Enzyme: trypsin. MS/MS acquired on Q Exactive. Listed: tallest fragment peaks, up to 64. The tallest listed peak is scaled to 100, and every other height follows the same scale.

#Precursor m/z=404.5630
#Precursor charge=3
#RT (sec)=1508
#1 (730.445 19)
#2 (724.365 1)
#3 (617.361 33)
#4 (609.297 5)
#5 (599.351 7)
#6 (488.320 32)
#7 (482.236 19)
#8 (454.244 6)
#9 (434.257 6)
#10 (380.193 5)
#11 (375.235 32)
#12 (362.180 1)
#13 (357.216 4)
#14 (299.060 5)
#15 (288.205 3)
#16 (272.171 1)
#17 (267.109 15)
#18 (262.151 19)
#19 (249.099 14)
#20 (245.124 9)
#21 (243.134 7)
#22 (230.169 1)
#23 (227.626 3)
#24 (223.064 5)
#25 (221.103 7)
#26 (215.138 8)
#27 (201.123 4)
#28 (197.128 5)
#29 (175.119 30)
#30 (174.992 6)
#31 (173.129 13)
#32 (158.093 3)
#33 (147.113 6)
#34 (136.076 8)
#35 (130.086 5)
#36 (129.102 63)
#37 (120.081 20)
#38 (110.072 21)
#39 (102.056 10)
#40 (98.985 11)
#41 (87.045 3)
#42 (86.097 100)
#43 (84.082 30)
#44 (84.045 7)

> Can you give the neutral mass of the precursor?
Neutral mass: 1210.667 Da; formula: (m/z − 1.00728) × 3.

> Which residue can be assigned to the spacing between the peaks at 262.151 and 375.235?
They sit 113.084 apart, and that matches leucine or isoleucine (L/I) (residue mass 113.084).

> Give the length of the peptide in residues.
Number of residues: 10.

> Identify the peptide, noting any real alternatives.
SKEHLEILSR
How sure: 98%
Not ruled out: none found

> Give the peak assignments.
86.10 immonium L/I
617.36 y5
375.24 y3
488.32 y4
84.08 immonium K-NH3
175.12 y1
110.07 immonium H
482.24 b4
262.15 y2
730.45 y6
267.11 internal EH
249.10 internal EH-H2O
173.13 internal LS-CO
102.06 immonium E
245.12 y2-NH3
215.14 internal LE-CO
84.05 immonium E-H2O
243.13 internal LE
599.35 y5-H2O
454.24 a4
434.26 y7^2+
380.19 internal EHL
357.22 y6-NH3^2+
201.12 internal LS
158.09 y1-NH3
362.18 internal EHL-H2O
724.37 b6

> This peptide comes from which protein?
V-type proton ATPase subunit a (LMXM_23_1510, E9AWI3), residues 126 to 135.

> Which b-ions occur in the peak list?
b4 and b6.